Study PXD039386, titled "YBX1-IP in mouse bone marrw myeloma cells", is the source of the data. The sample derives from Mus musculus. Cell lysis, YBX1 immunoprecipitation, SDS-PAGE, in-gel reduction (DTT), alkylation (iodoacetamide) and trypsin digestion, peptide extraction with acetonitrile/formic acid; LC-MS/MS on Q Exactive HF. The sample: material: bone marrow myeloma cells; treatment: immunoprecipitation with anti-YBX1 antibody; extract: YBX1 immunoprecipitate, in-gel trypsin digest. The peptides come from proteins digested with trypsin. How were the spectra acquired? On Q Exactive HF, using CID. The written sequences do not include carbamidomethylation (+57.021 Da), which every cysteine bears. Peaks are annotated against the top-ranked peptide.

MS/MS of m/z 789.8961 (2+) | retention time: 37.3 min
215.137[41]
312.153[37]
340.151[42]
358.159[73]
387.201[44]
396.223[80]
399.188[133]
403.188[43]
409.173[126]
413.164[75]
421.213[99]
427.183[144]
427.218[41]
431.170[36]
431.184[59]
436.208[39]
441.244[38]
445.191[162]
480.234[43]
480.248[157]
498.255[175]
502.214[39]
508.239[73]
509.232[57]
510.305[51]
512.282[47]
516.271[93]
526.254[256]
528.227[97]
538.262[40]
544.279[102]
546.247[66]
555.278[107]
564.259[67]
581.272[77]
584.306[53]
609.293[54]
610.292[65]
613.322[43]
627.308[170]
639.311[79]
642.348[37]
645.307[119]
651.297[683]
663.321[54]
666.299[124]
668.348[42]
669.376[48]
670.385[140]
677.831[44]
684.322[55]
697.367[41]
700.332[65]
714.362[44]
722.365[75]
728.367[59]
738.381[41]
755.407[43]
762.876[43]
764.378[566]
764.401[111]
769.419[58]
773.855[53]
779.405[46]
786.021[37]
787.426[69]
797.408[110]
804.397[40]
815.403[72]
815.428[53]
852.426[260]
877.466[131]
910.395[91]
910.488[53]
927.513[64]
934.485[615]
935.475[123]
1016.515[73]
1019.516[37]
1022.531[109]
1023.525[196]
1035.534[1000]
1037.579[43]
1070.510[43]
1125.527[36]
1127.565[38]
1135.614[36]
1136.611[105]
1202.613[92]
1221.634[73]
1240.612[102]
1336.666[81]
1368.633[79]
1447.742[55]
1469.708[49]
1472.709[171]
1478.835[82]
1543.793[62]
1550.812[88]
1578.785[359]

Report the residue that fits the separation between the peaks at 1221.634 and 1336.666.
gap=115.032; residue=aspartate (D); residue mass=115.027

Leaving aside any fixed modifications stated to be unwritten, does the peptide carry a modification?
None.

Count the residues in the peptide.
A total of 15 residues.

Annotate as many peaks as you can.
a2 (215.14), b3-H2O (340.15), b3 (358.16), b4-H2O (427.18), y4 (436.21), b4 (445.19), b5-H2O (526.25), y5-H2O (546.25), y5 (564.26), b6-H2O (627.31), b6 (645.31), y6 (651.30), b7-H2O (684.32), y7 (764.38), a8 (787.43), b8-H2O (797.41), b8 (815.40), y8 (877.47), b9-H2O (910.49), y9 (934.49), y10 (1035.53), y12 (1221.63), y13 (1336.67), p (1578.79)

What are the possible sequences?
ELDSVTGLLSQSDSK
Estimated confidence: confident

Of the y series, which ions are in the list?
y4, y5, y6, y7, y8, y9, y10, y12 and y13.

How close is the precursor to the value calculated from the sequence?
The m/z should be 789.8965 in theory, so the error is -0.5 ppm.